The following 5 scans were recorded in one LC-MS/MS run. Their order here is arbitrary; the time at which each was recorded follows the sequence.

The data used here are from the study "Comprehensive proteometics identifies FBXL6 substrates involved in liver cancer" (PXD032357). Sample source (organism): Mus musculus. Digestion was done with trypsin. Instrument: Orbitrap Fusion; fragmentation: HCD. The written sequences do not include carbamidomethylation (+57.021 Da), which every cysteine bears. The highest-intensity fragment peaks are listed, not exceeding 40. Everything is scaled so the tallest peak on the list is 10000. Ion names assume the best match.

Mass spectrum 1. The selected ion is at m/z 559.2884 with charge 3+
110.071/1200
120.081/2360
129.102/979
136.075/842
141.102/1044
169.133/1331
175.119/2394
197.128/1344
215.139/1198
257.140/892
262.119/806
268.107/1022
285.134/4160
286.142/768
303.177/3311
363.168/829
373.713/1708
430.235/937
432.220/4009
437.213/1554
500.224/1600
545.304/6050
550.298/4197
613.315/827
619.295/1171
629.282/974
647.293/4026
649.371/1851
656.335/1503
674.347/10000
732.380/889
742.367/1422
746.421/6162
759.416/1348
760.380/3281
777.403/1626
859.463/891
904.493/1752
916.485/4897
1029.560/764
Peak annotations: immonium H 110.07, immonium F 120.08, y1 175.12, a2 257.14, internal NF 262.12, b2 285.13, y2 303.18, internal TNF 363.17, y3 432.22, b4 500.22, y4 545.30, a5 619.30, b5-H2O 629.28, b5 647.29, y5-H2O 656.34, y5 674.35, a6 732.38, b6-H2O 742.37, b6 760.38, y6 916.49, y7 1029.56
Match: FHTNFLK[GG]EIEQR
Confidence: 0.99
Retention time: 25.3 min

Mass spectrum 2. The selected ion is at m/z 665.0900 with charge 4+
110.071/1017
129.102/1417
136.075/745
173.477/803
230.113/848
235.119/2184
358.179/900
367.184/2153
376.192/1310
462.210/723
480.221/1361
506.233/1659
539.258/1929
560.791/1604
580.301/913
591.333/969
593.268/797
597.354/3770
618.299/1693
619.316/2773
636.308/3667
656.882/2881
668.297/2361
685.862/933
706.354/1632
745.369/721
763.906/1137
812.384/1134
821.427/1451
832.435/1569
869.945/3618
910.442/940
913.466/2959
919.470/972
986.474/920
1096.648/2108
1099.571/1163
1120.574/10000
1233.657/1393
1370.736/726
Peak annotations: immonium H 110.07, a2 129.10, immonium Y 136.08, internal PH 235.12, y4-H2O 358.18, b8^2 367.18, y4 376.19, internal PHSAS 480.22, internal PDGVH 506.23, y5 539.26, y9^2 560.79, y15^3 580.30, b7-H2O 618.30, internal PDGVHI 619.32, b7 636.31, y6 668.30, y11^2 685.86, y13^2 763.91, y14^2 821.43, b9 832.44, y15^2 869.95, y7 910.44, y16^2 913.47, b10 919.47, y9 1120.57, y10 1233.66, y11 1370.74
Match: GVPHSASPVSPDGVHIPLK[GG]EYSGGR
Confidence: 0.99
Retention time: 23.7 min

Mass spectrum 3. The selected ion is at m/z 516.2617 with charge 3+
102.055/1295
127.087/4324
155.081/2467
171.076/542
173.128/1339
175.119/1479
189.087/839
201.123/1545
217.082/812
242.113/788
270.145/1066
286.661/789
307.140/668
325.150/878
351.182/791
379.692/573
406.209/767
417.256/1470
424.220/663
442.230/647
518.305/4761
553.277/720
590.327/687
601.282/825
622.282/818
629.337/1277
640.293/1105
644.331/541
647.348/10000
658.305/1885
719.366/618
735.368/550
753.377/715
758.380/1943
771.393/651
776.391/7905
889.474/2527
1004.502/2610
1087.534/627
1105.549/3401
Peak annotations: immonium E 102.06, a2 127.09, b2 155.08, internal ST-H2O 171.08, internal TV-CO 173.13, y1 175.12, internal ST 189.09, internal TV 201.12, internal TD 217.08, b3 242.11, b4-H2O 325.15, y5-H2O^2 379.69, y2 417.26, b5-H2O 424.22, b5 442.23, y3 518.31, y8^2 553.28, internal PSTVTD 601.28, y4-H2O 629.34, b7-H2O 640.29, y10-H2O^2 644.33, y4 647.35, b7 658.31, b8-H2O 753.38, y5-H2O 758.38, b8 771.39, y5 776.39, y6 889.47, y7 1004.50, y8-H2O 1087.53, y8 1105.55
Match: GPSTVTDLEETK[GG]R
Confidence: 0.99
Retention time: 10.3 min

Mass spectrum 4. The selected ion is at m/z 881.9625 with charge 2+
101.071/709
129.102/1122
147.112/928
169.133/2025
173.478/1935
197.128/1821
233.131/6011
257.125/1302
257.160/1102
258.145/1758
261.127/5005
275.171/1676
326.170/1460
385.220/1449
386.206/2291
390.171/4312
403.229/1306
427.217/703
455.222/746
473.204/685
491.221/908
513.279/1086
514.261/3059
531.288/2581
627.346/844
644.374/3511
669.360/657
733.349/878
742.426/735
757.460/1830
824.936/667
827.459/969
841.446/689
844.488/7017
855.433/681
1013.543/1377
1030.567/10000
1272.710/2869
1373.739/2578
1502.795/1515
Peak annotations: immonium Q 101.07, y1-H2O 129.10, y1 147.11, b2-CH4SO 197.13, a2 233.13, internal QQ 257.13, y2-H2O 257.16, y2-NH3 258.15, b2 261.13, y2 275.17, b3-CH4SO 326.17, y3-H2O 385.22, y3-NH3 386.21, b3 390.17, y3 403.23, b4-CH4SO 427.22, b4-H2O 473.20, b4 491.22, y4-H2O 513.28, y4-NH3 514.26, y4 531.29, y5-NH3 627.35, y5 644.37, b5-CH4SO 669.36, b5 733.35, y6 757.46, y7-NH3 827.46, y7 844.49, b6-CH4SO 855.43, y8-NH3 1013.54, y8 1030.57, y9 1272.71, y10 1373.74, y11 1502.80
Match: M[Oxidation]LETK[GG]WSLLQQQK
Confidence: 0.99
Retention time: 24.2 min

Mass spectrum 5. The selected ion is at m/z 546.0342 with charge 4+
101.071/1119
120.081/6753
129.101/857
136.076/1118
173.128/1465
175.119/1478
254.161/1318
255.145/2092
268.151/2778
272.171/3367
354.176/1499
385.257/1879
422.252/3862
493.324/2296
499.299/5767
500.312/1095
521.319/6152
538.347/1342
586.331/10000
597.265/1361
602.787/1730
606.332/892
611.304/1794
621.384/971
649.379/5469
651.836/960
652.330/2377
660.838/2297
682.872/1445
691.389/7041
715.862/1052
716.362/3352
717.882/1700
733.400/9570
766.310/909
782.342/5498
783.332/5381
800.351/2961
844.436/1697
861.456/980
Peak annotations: a1 101.07, immonium F 120.08, y1 175.12, y2-H2O 254.16, y2-NH3 255.15, y2 272.17, b2-NH3 354.18, y3 385.26, internal PRPA 422.25, y4 499.30, internal PRPAV 521.32, y5 586.33, b4-NH3 597.27, b10-NH3^2 602.79, b10^2 611.30, internal PRPAVQ 649.38, b11-H2O^2 651.84, b11-NH3^2 652.33, b11^2 660.84, y12-NH3^2 682.87, y12^2 691.39, b12-H2O^2 715.86, y6 733.40, b6-H2O 782.34, b6-NH3 783.33, b6 800.35, y7-NH3 844.44, y7 861.46
Match: QK[GG]ENADPRPAVQFSNLPR
Confidence: 0.99
Retention time: 17.2 min